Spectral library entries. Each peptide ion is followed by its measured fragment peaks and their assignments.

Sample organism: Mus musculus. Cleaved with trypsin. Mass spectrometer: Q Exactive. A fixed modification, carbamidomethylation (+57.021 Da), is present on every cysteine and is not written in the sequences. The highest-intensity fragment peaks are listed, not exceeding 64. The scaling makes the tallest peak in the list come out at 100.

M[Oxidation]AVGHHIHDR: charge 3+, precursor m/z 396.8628
107.967	20	?
110.072	70	imm(H)
129.103	18	?
130.982	10	?
166.062	11	?
168.067	11	?
175.120	100	y1
186.798	10	?
191.086	29	a2
195.088	17	internal-GH
204.313	11	?
208.162	10	?
243.894	19	?
251.152	22	internal-HI
261.906	14	?
266.159	12	?
270.646	17	y4²⁺
279.151	13	?
280.292	11	?
285.067	11	?
293.148	13	?
320.164	14	?
330.244	14	?
339.177	29	y5²⁺
341.173	13	?
341.668	23	?
347.637	35	?
350.177	89	?
355.891	15	?
366.158	52	?
375.164	16	b4
375.529	61	precursor-CH4SO³⁺
387.170	44	?
387.663	59	?
407.709	27	y6²⁺
418.697	17	?
419.206	12	?
427.206	53	y3
436.222	22	y7²⁺
441.215	14	b8-H2O²⁺
448.234	17	b5-CH4SO
485.755	39	y8²⁺
540.291	47	y4
575.205	13	?
674.005	12	?
677.346	45	y5
Reliability: 99%

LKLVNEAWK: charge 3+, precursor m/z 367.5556
102.056	24	imm(E)
129.103	100	y1-H2O
130.066	6	?
130.087	31	y1-NH3
131.119	7	?
132.081	6	?
147.113	44	y1
159.092	57	imm(W)
170.061	11	?
175.118	5	?
179.047	4	?
185.166	12	internal-LV-CO
187.087	8	?
197.166	10	?
210.026	6	?
212.824	5	?
213.161	6	internal-LV
213.676	31	?
225.161	5	b2-NH3
230.130	9	internal-AW-CO
239.673	6	?
242.187	21	b2
244.094	11	internal-NE
245.981	4	?
252.172	5	?
258.124	5	internal-AW
262.184	9	?
270.183	5	?
272.609	4	?
276.184	5	b5-NH3²⁺
279.208	18	?
288.172	19	?
307.136	5	?
308.158	6	?
313.261	14	?
315.130	5	internal-NEA
316.167	12	y2-NH3
333.194	48	y2
339.203	13	?
341.255	7	internal-KLV
355.270	6	b3
369.250	16	?
404.230	37	y3
426.343	5	a4
438.273	5	?
454.341	9	b4
455.298	5	internal-KLVN
485.776	6	y8-NH3²⁺
486.277	9	?
494.286	15	y8²⁺
515.263	16	y4-H2O
533.272	22	y4
535.428	4	?
551.356	12	b5-NH3
647.320	10	y5
698.526	4	?
700.116	5	?
729.364	6	y6-NH3
746.385	14	y6
800.740	5	?
819.954	4	?
842.445	7	y7-NH3
859.470	9	y7
860.486	5	?
Reliability: 99%